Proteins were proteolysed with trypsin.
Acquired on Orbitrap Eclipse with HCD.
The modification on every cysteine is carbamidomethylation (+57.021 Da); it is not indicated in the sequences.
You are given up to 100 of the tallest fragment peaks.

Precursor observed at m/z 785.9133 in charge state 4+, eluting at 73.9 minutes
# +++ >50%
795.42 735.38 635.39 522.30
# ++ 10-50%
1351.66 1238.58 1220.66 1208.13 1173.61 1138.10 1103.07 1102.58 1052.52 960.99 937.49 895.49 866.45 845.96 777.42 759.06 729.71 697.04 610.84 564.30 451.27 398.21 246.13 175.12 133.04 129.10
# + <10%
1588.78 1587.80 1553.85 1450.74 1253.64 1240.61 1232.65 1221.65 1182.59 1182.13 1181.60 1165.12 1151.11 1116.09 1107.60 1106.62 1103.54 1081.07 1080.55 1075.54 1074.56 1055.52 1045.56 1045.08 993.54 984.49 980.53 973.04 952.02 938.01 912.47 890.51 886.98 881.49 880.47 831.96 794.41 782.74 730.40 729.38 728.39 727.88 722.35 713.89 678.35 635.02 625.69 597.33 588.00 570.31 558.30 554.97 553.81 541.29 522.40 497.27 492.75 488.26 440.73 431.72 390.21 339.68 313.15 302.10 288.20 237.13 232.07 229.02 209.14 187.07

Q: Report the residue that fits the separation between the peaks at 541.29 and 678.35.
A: The gap is 137.06, which matches histidine (H), residue mass 137.06.

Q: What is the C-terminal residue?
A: Arginine (R).

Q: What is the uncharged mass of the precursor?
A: 3139.624 Da, from (m/z − 1.00728) × 4.

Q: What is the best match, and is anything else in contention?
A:
1. N[+0.9840]SKPIHTTILNPHVHVIGEDAACIAYIR, 95%

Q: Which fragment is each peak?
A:
y1: 175.12
y2: 288.20
y3: 451.27
y4: 522.30
y5: 635.39
y6: 795.42
y6(2+): 398.21
y7: 866.45
y8: 937.49
y9: 1052.52
y11: 1238.58
y12: 1351.66
y13: 1450.74
y14: 1587.80
y14(2+): 794.41
y16(2+): 912.47
y17(2+): 960.99
y19(2+): 1074.56
y21(2+): 1181.60
b5: 541.29
b6: 678.35
b6(2+): 339.68
b7(2+): 390.21
b8(2+): 440.73
b9: 993.54
b9(2+): 497.27
b10: 1106.62
b10(2+): 553.81
b11: 1220.66
b11(2+): 610.84
b13(2+): 727.88
b14: 1553.85
b14(2+): 777.42
b15(2+): 845.96
b15(3+): 564.30
b16(2+): 895.49
b16(3+): 597.33
b17(2+): 952.02
b17(3+): 635.02
b18(2+): 980.53
b19(2+): 1045.08
b19(3+): 697.04
b20(2+): 1102.58
b20(3+): 735.38
b21(2+): 1138.10
b21(3+): 759.06
b22(2+): 1173.61
b22(3+): 782.74
b23(2+): 1253.64
b3-18: 313.15
b8-18(2+): 431.72
b9-18(2+): 488.26
b16-17(2+): 886.98
b22-17(2+): 1165.12
internal GE: 187.07
internal HV-28: 209.14
internal AC: 232.07
internal HV: 237.13
internal GED: 302.10
internal PHVHV: 570.31
C(cam) immonium: 133.04
b13(2+) isotope: 728.39

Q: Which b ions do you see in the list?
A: b5, b6, b7, b8, b9, b10, b11, b13, b14, b15, b16, b17, b18, b19, b20, b21, b22 and b23.

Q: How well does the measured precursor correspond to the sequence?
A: Calculated m/z: 785.9132; error: +0.1 ppm.

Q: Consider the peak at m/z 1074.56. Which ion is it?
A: The peak at m/z 1074.56 is assigned to y19(2+), which represents the last 19 residues (LNPHVHVIGEDAACIAYIR), charge 2+.